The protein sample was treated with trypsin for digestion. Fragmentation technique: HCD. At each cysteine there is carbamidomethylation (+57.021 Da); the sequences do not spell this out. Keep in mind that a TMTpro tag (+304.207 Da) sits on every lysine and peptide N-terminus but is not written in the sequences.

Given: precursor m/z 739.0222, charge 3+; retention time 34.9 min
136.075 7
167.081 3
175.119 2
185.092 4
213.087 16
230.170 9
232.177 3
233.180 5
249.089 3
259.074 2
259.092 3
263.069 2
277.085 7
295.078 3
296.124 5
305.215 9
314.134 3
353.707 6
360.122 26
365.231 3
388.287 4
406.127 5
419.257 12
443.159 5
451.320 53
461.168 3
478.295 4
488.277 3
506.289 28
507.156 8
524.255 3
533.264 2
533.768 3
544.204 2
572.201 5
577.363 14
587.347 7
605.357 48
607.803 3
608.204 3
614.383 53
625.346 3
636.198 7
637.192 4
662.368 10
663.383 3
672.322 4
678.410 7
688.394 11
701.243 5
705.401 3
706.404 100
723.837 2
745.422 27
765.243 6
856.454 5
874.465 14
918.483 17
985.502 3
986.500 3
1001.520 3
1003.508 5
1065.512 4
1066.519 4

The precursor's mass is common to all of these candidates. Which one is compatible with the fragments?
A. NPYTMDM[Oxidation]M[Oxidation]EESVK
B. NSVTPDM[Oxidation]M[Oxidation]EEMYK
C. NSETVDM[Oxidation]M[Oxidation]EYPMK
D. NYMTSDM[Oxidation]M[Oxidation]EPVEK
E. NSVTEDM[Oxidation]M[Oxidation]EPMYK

The answer is NSVTPDM[Oxidation]M[Oxidation]EEMYK, option B.

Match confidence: 99%
Peak annotations:
136.075: imm(Y)
185.092: int. PD-CO
213.087: int. PD
249.089: int. M[Oxidation]E-CO
259.074: int. M[Oxidation]E-H2O
259.092: int. EE
263.069: int. DM[Oxidation]
277.085: int. M[Oxidation]E
295.078: int. M[Oxidation]M[Oxidation]
296.124: int. TPD-H2O
305.215: whole tag
314.134: int. TPD
360.122: int. PDM[Oxidation]
406.127: int. M[Oxidation]EE
419.257: b1
451.320: y1
461.168: int. TPDM[Oxidation]
478.295: a2
488.277: b2-H2O
506.289: b2
507.156: int. PDM[Oxidation]M[Oxidation]
577.363: a3
587.347: b3-H2O
605.357: b3
614.383: y2
636.198: int. PDM[Oxidation]M[Oxidation]E
678.410: a4
688.394: b4-H2O
706.404: b4
745.422: y3
765.243: int. PDM[Oxidation]M[Oxidation]EE
856.454: y4-H2O
874.465: y4
918.483: b6
985.502: y5-H2O
986.500: y5-H2O isotope
1001.520: b7-CH4SO
1003.508: y5
1065.512: b7
1066.519: b7 isotope